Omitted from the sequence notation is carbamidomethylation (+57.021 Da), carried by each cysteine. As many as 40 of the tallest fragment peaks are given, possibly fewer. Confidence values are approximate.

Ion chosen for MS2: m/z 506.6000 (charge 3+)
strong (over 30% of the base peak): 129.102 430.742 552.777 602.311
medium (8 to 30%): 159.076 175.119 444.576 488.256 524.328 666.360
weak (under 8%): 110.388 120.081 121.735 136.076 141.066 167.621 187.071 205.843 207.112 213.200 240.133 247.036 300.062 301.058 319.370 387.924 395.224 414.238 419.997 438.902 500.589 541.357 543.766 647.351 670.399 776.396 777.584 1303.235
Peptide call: GEKVEDSTMPIRR
Certainty: strong
Modifications: none
Calculated monoisotopic mass: 1516.7668 Da
Intensity explained: 69%
Cleavages seen: 7 of 12
Organism: Homo sapiens
Observed mass: 1516.778 Da
Peak labels: y10++ at 602.311; y7++ at 430.742; y9++ at 552.777; y11++ at 666.360; y8++ at 488.256; y11+++ at 444.576; y1+ at 175.119; y4-NH3+ at 524.328; a2+ at 159.076; b4+ at 414.238; y4+ at 541.357; parent-H2O+++ at 500.589; b2+ at 187.071

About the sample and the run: The analysed material came from Homo sapiens. Fragmentation | HCD.